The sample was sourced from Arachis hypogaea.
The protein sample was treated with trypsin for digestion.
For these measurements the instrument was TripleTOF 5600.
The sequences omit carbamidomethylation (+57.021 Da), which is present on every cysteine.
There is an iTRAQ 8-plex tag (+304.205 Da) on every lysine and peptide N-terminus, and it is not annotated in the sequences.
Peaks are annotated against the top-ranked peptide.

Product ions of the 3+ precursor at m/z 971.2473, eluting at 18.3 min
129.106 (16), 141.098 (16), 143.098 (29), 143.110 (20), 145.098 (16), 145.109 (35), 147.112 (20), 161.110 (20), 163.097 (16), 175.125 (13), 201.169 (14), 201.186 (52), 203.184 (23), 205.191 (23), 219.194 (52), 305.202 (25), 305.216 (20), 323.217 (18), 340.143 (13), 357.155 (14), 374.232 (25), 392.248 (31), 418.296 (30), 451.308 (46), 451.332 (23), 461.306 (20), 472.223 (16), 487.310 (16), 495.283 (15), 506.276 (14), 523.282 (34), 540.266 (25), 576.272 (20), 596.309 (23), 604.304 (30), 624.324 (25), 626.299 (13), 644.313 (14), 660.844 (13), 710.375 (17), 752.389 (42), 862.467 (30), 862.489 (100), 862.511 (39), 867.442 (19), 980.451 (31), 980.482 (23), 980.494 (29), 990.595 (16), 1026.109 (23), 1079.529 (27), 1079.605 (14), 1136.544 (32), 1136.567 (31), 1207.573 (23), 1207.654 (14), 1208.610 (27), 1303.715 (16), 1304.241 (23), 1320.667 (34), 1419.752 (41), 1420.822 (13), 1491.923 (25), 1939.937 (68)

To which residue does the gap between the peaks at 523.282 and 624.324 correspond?
For a gap of 101.042, the match is threonine (T), with residue mass 101.048.

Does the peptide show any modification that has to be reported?
No.

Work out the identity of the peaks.
y5+ (862.49), b1+ (392.25), b2+ (523.28), b3+ (624.32), b4+ (752.39), b6+ (980.48), b7+ (1079.53), b8+ (1136.57), b10+ (1320.67), b11+ (1419.75), a2+ (495.28)

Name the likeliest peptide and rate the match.
SMTQNNVGALVVVKPGEQK (almost certain, 99%)

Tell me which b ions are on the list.
b1, b2, b3, b4, b6, b7, b8, b10 and b11.

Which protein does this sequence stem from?
CBS domain-containing protein (Ahy_B07g087366, A0A444YBV0), residues 86 to 104.

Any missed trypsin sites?
Zero.

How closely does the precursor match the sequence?
From the calculated m/z, 971.2316, an error of +16.2 ppm follows.